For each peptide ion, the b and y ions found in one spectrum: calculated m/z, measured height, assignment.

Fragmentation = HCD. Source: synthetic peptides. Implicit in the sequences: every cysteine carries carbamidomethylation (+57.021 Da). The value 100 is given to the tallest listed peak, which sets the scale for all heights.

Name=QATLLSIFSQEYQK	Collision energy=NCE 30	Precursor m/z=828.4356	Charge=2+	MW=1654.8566
147.113,27 (y1); 200.103,36 (b2); 275.171,14 (y2); 301.151,29 (b3); 414.235,18 (b4); 438.235,16 (y3); 567.277,18 (y4); 782.368,39 (y6);
929.436,58 (y7); 1042.520,27 (y8); 1129.552,100 (y9); 1242.636,48 (y10); 1456.768,15 (y12)
//

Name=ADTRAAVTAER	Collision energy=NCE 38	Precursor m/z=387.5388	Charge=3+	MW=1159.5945
175.119,100 (y1); 187.071,10 (b2); 188.103,1 (y3++); 222.614,4 (b4++); 238.627,2 (y4++); 258.132,2 (b5++); 293.651,1 (b6++); 304.162,26 (y2);
375.199,55 (y3); 437.249,3 (y8++); 444.220,19 (b4); 476.246,67 (y4); 487.773,30 (y9++); 515.257,20 (b5); 545.286,6 (y10++); 575.315,9 (y5);
586.294,23 (b6); 646.352,5 (y6); 685.363,3 (b7); 717.389,8 (y7); 786.410,1 (b8)
//

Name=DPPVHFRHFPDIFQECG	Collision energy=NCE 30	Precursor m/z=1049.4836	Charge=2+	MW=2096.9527
213.087,4 (b2); 236.070,16 (y2); 310.140,6 (b3); 493.171,4 (y4); 546.267,5 (b5); 615.812,33 (b10++); 673.325,8 (b11++); 845.383,4 (y13++);
943.444,11 (y15++); 965.403,12 (y8); 991.970,100 (y16++); 1230.617,18 (b10); 1345.644,6 (b11); 1405.632,4 (y11); 1552.700,5 (y12); 1689.759,5 (y13)
//

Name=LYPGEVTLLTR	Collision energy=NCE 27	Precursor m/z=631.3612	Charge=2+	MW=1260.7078
175.119,1 (y1); 276.167,1 (y2); 277.155,5 (b2); 389.251,2 (y3); 493.287,100 (y9++); 502.335,2 (y4); 574.819,4 (y10++); 603.382,7 (y5);
702.451,4 (y6); 831.493,3 (y7); 888.515,7 (y8); 985.568,28 (y9); 986.556,5 (b9)
//

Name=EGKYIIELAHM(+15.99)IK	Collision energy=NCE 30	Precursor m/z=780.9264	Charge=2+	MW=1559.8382
147.113,73 (y1); 260.197,42 (y2); 478.230,73 (b4); 591.314,91 (b5); 651.332,38 (b11++); 857.455,68 (y7); 970.539,100 (y8); 1083.623,65 (y9)
//

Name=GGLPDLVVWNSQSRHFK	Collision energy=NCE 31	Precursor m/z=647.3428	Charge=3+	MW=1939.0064
115.050,1 (b2); 147.113,4 (y1); 228.134,7 (b3); 294.181,3 (y2); 431.240,2 (y3); 502.257,3 (y8++); 553.298,1 (b6); 587.341,1 (y4);
595.297,12 (y9++); 644.831,29 (y10++); 674.373,2 (y5); 694.365,29 (y11++); 750.907,34 (y12++); 802.432,2 (y6); 808.421,33 (y13++); 856.947,100 (y14++);
889.464,3 (y7); 1003.507,5 (y8); 1189.586,7 (y9); 1288.655,3 (y10)
//

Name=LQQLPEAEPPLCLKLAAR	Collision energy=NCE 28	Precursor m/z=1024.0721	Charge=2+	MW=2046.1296
175.119,2 (y1); 242.150,31 (b2); 317.193,4 (y3); 370.208,61 (b3); 430.277,2 (y4); 483.293,20 (b4); 558.372,2 (y5); 569.842,11 (y10++);
709.388,4 (b6); 780.425,4 (b7); 782.929,32 (y14++); 831.487,2 (y7); 839.471,8 (y15++); 903.501,4 (y16++); 909.468,8 (b8); 967.530,2 (y17++);
1041.624,5 (y9); 1138.677,84 (y10); 1267.719,15 (y11); 1338.756,9 (y12); 1467.799,4 (y13); 1564.852,100 (y14); 1677.936,7 (y15); 1805.994,2 (y16)
//

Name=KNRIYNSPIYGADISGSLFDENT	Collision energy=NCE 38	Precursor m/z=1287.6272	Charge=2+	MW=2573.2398
120.066,11 (y1); 234.108,21 (y2); 399.246,64 (b3); 512.330,21 (b4); 625.246,8 (y5); 653.849,12 (b11++); 675.394,36 (b5); 689.367,18 (b12++);
746.881,100 (b13++); 789.437,79 (b6); 803.423,8 (b14++); 876.469,44 (b7); 973.521,19 (b8); 1086.605,69 (b9); 1249.669,32 (b10); 1306.690,17 (b11);
1492.754,39 (b13)
//

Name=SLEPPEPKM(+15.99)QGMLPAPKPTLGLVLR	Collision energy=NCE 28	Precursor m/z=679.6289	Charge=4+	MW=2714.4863
175.119,2 (y1); 201.123,66 (b2); 288.203,1 (y2); 330.166,23 (b3); 387.271,1 (y3); 421.271,10 (y12+++); 427.219,2 (b4); 434.784,10 (y8++);
458.966,1 (y13+++); 498.832,1 (y9++); 500.355,1 (y4); 547.358,14 (y10++); 557.377,3 (y5); 582.877,3 (y11++); 605.792,1 (b11++); 631.403,60 (y12++);
653.314,1 (b6); 670.461,2 (y6); 671.312,4 (b12++); 687.945,7 (y13++); 688.400,17 (y19+++); 727.855,1 (b13++); 731.415,2 (y20+++); 753.465,3 (y14++);
763.766,20 (y21+++); 771.509,1 (y7); 777.081,2 (b22+++); 781.976,2 (y15++); 796.117,100 (y22+++); 839.131,14 (y23+++); 846.005,1 (y16++); 868.561,13 (y8);
1032.097,2 (y19++); 1093.709,2 (y10); 1261.799,2 (y12)
//

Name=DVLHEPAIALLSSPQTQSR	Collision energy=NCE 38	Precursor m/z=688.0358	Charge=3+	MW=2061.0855
175.119,15 (y1); 215.103,2 (b2); 262.151,6 (y2); 328.187,2 (b3); 358.688,21 (y6++); 381.693,2 (b7++); 390.210,5 (y3); 402.204,1 (y7++);
438.235,3 (b8++); 465.246,32 (b4); 473.753,7 (b9++); 491.257,19 (y4); 594.288,90 (b5); 619.316,20 (y5); 691.341,5 (b6); 716.369,94 (y6);
762.378,50 (b7); 803.401,36 (y7); 875.462,48 (b8); 890.433,100 (y8); 946.499,76 (b9); 1003.517,27 (y9); 1059.583,23 (b10); 1116.601,7 (y10)
//

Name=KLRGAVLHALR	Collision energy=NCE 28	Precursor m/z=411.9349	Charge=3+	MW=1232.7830
175.119,26 (y1); 248.653,90 (y4++); 263.677,5 (b5++); 288.203,15 (y2); 305.195,22 (y5++); 313.211,22 (b6++); 359.240,100 (y3); 369.753,30 (b7++);
390.248,14 (y7++); 438.282,40 (b8++); 473.801,10 (b9++); 496.299,98 (y4); 496.809,5 (y9++); 526.346,8 (b5); 553.351,16 (y10++); 609.383,20 (y5);
625.414,37 (b6); 738.498,45 (b7)
//

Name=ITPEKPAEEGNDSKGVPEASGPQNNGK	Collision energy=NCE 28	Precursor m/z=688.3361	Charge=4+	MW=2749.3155
147.113,1 (y1); 204.134,3 (y2); 215.139,47 (b2); 318.177,3 (y3); 329.169,18 (y6++); 357.680,14 (y7++); 401.196,10 (y8++); 432.220,6 (y4);
436.715,2 (y9++); 549.762,26 (y11++); 560.279,3 (y5); 599.297,1 (y12++); 641.302,1 (b12++); 657.331,24 (y6); 714.353,20 (y7); 728.005,2 (y22+++);
735.371,6 (y15++); 770.703,10 (y23+++); 777.376,1 (b15++); 792.884,4 (y16++); 801.385,18 (y8); 813.718,2 (y24+++); 826.910,2 (b16++); 846.069,100 (y25+++);
849.906,1 (y17++); 872.422,10 (y9); 878.416,5 (y18++); 879.751,7 (y26+++); 939.958,2 (b18++); 942.938,2 (y19++); 975.476,2 (b19++); 1001.465,2 (y10);
1007.459,1 (y20++); 1018.992,1 (b20++); 1042.978,2 (y21++); 1047.503,1 (b21++); 1091.504,26 (y22++); 1098.517,33 (y11); 1155.552,2 (y23++); 1254.607,3 (y13)
//

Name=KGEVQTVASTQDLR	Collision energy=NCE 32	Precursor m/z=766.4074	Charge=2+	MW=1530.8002
175.119,16 (y1); 186.124,5 (b2); 288.203,100 (y2); 315.166,16 (b3); 403.230,2 (y3); 414.235,19 (b4); 542.293,10 (b5); 632.336,6 (y5);
643.341,7 (b6); 719.368,21 (y6); 742.409,16 (b7); 790.405,58 (y7); 813.446,8 (b8); 889.474,31 (y8); 900.479,2 (b9); 990.521,54 (y9);
1001.526,2 (b10); 1118.580,44 (y10); 1217.648,22 (y11); 1244.612,26 (b12); 1346.691,4 (y12); 1403.713,26 (y13)
//